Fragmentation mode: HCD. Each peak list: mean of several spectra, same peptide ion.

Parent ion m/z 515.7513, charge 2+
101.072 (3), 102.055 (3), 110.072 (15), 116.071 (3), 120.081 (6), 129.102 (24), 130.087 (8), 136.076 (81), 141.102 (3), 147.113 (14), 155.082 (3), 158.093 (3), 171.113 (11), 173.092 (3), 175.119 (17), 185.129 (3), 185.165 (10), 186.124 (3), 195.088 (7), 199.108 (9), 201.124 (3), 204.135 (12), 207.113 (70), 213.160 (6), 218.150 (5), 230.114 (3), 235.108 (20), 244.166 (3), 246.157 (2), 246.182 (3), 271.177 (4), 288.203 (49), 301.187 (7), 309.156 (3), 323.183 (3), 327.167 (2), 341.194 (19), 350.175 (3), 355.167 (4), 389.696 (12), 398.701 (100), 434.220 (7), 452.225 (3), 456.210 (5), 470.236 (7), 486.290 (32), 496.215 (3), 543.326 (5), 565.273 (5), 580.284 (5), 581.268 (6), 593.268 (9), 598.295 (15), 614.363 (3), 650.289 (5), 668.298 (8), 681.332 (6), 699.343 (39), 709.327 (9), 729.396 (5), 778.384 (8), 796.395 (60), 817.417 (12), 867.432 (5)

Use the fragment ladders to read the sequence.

Neutral mass 1029.488 Da (precursor m/z 515.7513, 2+).

Series: y; read from: C-terminus; start: water plus a proton (19.018):
y1 147.113: +128.095 = K
y2 204.135: +57.022 = G
y3 341.194: +137.059 = H
y4 470.236: +129.042 = E
y5 598.295: +128.059 = Q
y6 699.343: +101.048 = T
y7 796.395: +97.052 = P
y8 867.432: +71.037 = A
From the final y ion to the full peptide (MH+): 163.06 = Y

Assigned peptide YAPTQEHGK, theoretical mass 1029.488 Da.

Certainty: 99%
Identified fragments:
- 147.11: y1 +K
- 204.14: y2 +G
- 341.19: y3 +H
- 470.24: y4 +E
- 598.30: y5 +Q
- 699.34: y6 +T
- 350.18: y6 2+
- 796.40: y7 +P
- 398.70: y7 2+
- 867.43: y8 +A
- 434.22: y8 2+
- 235.11: b2 +YA
- 129.10: y1-H2O
- 130.09: y1-NH3
- 186.12: y2-H2O
- 323.18: y3-H2O
- 452.23: y4-H2O
- 580.28: y5-H2O
- 581.27: y5-NH3
- 681.33: y6-H2O
- 778.38: y7-H2O
- 389.70: y7-H2O 2+
- 207.11: a2
- 171.11: internal PT-CO
- 195.09: internal HG
- 199.11: internal PT
- 230.11: internal TQ
- 309.16: internal PTQ-H2O
- 327.17: internal PTQ
- 456.21: internal PTQE
- 496.22: internal TQEH
- 593.27: internal PTQEH
- 650.29: internal PTQEHG
- 101.07: Imm-Q
- 102.06: Imm-E
- 110.07: Imm-H
- 136.08: Imm-Y